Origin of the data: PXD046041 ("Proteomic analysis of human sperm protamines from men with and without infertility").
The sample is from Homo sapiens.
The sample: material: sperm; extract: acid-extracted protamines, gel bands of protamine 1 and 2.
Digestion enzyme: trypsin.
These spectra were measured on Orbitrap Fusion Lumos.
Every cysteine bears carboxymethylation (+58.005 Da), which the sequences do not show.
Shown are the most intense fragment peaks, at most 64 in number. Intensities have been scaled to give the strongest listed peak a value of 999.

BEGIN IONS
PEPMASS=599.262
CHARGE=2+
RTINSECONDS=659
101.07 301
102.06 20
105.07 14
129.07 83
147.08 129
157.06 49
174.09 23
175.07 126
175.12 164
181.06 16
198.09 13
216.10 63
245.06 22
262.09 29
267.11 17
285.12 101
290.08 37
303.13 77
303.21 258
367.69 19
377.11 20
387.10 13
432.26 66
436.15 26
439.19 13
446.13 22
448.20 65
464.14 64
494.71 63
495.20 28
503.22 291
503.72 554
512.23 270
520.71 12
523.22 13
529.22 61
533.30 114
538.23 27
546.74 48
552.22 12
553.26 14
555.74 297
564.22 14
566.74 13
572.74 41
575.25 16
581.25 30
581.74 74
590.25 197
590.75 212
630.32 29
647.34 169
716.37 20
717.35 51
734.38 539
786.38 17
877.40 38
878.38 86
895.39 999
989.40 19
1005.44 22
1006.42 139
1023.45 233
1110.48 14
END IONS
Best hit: SSQCSNTEKR (prob. 0.99)
Mods: only the fixed ones
Calculated mass: 1196.5092 Da
Intensity explained: 88%
Neutral mass: 1196.509 Da
Assigned peaks: {"y1": 175.12, "y2": 303.21, "y3": 432.26, "y4": 533.30, "y5": 647.34, "y6": 734.38, "y6^2": 367.69, "y7": 895.39, "y7^2": 448.20, "y8": 1023.45, "y8^2": 512.23, "y9": 1110.48, "y9^2": 555.74, "b2": 175.07, "b3": 303.13, "b4": 464.14, "y5-NH3": 630.32, "y6-H2O": 716.37, "y6-NH3": 717.35, "y7-H2O^2": 439.19, "y8-H2O": 1005.44, "y8-NH3": 1006.42, "y8-H2O^2": 503.22, "y8-NH3^2": 503.72, "y9-H2O^2": 546.74, "b2-H2O": 157.06, "b3-H2O": 285.12, "b4-H2O": 446.13, "a2": 147.08, "a4": 436.15, "precursor-H2O^2": 590.25, "precursor-NH3^2": 590.75, "int(SQ-H2O)": 198.09, "int(SQ)": 216.10, "int(QC-CO)": 262.09, "int(QC)": 290.08, "int(SQC)": 377.11, "immonium Q": 101.07, "immonium E": 102.06}